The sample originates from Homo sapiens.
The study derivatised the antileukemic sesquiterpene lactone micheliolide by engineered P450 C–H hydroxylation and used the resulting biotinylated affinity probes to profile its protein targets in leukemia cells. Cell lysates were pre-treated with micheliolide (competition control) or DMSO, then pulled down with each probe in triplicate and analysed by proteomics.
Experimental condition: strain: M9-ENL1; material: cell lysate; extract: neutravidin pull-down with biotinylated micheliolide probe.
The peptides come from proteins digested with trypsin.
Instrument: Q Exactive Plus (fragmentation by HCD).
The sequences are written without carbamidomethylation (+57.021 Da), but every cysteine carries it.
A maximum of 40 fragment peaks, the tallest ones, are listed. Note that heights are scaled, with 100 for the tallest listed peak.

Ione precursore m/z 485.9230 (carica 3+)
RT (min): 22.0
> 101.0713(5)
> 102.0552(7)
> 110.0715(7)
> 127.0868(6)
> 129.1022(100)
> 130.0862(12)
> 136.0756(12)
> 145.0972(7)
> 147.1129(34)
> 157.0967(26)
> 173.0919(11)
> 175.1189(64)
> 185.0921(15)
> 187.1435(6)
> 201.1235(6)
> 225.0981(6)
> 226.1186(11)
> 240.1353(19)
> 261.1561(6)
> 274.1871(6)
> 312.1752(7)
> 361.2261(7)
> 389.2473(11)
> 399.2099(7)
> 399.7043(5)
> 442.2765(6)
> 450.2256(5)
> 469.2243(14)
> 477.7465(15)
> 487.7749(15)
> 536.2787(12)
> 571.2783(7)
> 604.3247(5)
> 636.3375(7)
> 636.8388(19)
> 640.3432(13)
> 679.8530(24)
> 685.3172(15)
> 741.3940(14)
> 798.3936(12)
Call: PSSLSDKTQLHSR
Confidence: high
Alternatives: -
Mods: none; Share of listed intensity explained: 36%; Cleavages seen: 7 of 12; Measured neutral mass: 1454.747 Da; Order not fixed by the main ion series: S3-L4, S5-K7, Q9-L10, H11-S12
Interpreted peaks: 175.1189 (y1); 399.2099 (y3); 640.3432 (y5); 741.3940 (y6); 536.2787 (y9^2+); 636.3375 (y11^2+); 679.8530 (y12^2+); 185.0921 (b2); 798.3936 (b8-H2O); 399.7043 (b8-H2O^2+); 157.0967 (a2); 101.0713 (immonium Q); 110.0715 (immonium H)